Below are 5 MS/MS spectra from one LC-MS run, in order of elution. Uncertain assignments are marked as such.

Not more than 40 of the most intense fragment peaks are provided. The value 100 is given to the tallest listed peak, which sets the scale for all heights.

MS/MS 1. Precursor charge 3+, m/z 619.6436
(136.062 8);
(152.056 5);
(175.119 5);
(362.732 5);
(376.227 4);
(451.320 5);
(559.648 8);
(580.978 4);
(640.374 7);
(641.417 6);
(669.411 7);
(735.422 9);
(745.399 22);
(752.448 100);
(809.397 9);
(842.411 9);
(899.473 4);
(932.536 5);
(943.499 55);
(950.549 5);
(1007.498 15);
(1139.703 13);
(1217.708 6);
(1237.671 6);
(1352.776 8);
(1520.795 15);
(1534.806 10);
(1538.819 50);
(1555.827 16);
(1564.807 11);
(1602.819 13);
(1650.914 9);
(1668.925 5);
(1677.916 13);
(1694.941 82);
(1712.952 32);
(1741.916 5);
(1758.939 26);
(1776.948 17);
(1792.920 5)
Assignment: [TMTpro]-RAHT[Phospho]PTPGIYM[Oxidation]GR
P(correct): 0.65
Other possibilities: another sequence or form, probability 0.35
Matched peaks: 752.448 is b4-H3PO4, 943.499 is y9-CH4SO, 745.399 is y7-CH4SO, 1007.498 is y9, 809.397 is y7, 669.411 is b3, 1217.708 is b9-H3PO4, 641.417 is a3, 175.119 is y1, 950.549 is b6-H3PO4

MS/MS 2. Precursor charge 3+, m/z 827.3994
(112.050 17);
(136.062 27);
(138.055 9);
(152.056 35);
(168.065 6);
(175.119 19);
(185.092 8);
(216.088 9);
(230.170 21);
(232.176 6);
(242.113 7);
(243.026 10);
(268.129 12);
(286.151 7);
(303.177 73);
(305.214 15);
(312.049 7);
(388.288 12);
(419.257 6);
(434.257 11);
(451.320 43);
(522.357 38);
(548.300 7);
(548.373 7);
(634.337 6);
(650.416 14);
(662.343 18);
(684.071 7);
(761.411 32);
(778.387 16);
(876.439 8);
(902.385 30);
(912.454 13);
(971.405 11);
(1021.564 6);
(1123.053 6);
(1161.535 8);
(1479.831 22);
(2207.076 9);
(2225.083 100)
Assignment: [TMTpro]-ESQESLK[TMTpro]S[Phospho]PEEEDQR picked at isotope +1
P(correct): 0.75
Other possibilities: [TMTpro]-ESQES[Phospho]LK[TMTpro]SPEEEDQR picked at isotope +1, probability 0.10; another sequence or form, probability 0.15
Too few site-determining ions to place the modification firmly.
Matched peaks (top candidate): 303.177 is y2, 902.385 is y7, 1479.831 is b8-H3PO4, 175.119 is y1, 778.387 is b4, 305.214 is cleaved tag, 971.405 is y8-H3PO4, 434.257 is b1, 2207.076 is b14-H3PO4, 286.151 is y2-NH3

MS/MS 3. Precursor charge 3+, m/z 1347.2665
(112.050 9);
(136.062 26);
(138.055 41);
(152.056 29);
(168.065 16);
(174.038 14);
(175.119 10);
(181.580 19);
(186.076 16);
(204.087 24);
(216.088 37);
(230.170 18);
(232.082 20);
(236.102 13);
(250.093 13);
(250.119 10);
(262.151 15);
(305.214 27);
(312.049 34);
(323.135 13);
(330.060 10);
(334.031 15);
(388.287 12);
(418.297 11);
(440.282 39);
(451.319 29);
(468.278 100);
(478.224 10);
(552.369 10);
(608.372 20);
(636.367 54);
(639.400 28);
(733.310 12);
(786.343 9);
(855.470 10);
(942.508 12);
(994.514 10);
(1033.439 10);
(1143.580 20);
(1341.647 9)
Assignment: [TMTpro]-YPAPSSSSSSSSSSSSSSPSSVNYS[Phospho]ESNSTDSTK[TMTpro] picked at isotope +2
P(correct): 0.25
Other possibilities: [TMTpro]-YPAPSSSSSSSSSSSSSS[Phospho]PSSVNYSESNSTDSTK[TMTpro] picked at isotope +2, probability 0.15; [TMTpro]-YPAPSSSS[Phospho]SSSSSSSSSSPSSVNYSESNSTDSTK[TMTpro] picked at isotope +2, probability 0.05; [TMTpro]-YPAPSSSSS[Phospho]SSSSSSSSSPSSVNYSESNSTDSTK[TMTpro] picked at isotope +2, probability 0.05; another sequence or form, probability 0.50
Too few site-determining ions to place the modification firmly.
Matched peaks (top candidate): 468.278 is b1, 636.367 is b3, 440.282 is a1, 451.319 is y1, 639.400 is y3, 305.214 is cleaved tag, 1143.580 is y8, 608.372 is a3, 942.508 is y6, 855.470 is y5, 552.369 is y2, 994.514 is b7, 1341.647 is y10-H3PO4

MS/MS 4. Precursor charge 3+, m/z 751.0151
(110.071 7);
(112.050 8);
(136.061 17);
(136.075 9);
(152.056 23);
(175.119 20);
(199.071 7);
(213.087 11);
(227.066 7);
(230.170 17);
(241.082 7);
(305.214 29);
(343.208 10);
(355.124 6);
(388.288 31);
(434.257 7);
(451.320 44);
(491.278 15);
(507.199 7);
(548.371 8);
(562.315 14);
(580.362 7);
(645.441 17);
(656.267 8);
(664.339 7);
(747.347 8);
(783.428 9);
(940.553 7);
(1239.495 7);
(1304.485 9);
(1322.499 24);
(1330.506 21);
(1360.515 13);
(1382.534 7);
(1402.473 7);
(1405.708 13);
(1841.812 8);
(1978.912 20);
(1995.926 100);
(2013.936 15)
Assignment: [TMTpro]-GLLY[Phospho]DSSEEDEERPAR picked at isotope +1
P(correct): 0.30
Other possibilities: [TMTpro]-GLLYDS[Phospho]SEEDEERPAR picked at isotope +1, probability 0.10; [TMTpro]-GLLYDSS[Phospho]EEDEERPAR picked at isotope +1, probability 0.05; another sequence or form, probability 0.55
Too few site-determining ions to place the modification firmly.
Matched peaks (top candidate): 305.214 is cleaved tag, 175.119 is y1, 343.208 is y3, 136.075 is immonium Y

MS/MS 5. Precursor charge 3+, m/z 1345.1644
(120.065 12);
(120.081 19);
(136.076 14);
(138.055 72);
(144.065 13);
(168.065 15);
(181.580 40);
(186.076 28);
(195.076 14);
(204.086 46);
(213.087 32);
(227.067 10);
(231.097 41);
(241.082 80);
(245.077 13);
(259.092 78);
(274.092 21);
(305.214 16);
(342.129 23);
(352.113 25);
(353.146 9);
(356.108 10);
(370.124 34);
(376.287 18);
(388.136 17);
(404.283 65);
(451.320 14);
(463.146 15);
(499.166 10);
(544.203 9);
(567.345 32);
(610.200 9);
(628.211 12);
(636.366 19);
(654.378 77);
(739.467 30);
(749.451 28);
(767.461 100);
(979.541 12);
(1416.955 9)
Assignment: [TMTpro]-VYSLPDGTFS[Phospho]S[Phospho]EEDEEDEEEEEEEEEEEET picked at isotope +1
P(correct): 0.15
Other possibilities: [TMTpro]-VYSLPDGT[Phospho]FSS[Phospho]EEDEEDEEEEEEEEEEEET picked at isotope +1, probability 0.15; [TMTpro]-VYSLPDGT[Phospho]FS[Phospho]SEEDEEDEEEEEEEEEEEET picked at isotope +1, probability 0.15; [TMTpro]-VYSLPDGT[Phospho]FSSEEDEEDEEEEEEEEEEEET[Phospho] picked at isotope +1, probability 0.05; another sequence or form, probability 0.50
Too few site-determining ions to place the modification firmly.
Matched peaks (top candidate): 767.461 is b4, 654.378 is b3, 404.283 is b1, 231.097 is y2-H2O, 370.124 is internal-EEE-H2O, 567.345 is b2, 739.467 is a4, 749.451 is b4-H2O, 120.081 is immonium F, 636.366 is b3-H2O, 376.287 is a1, 388.136 is internal-EEE, 305.214 is cleaved tag, 136.076 is immonium Y, 979.541 is b6, 120.065 is y1

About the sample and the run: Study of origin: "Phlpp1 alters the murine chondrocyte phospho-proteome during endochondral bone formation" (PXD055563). This sample is of Mus musculus origin. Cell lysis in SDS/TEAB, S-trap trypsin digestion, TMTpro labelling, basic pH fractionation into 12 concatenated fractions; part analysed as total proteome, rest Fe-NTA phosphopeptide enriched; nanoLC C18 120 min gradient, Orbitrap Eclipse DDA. Experimental condition: material: chondrocytes; extract: phosphopeptide enriched (Fe-NTA); fraction: 06. Digest: trypsin.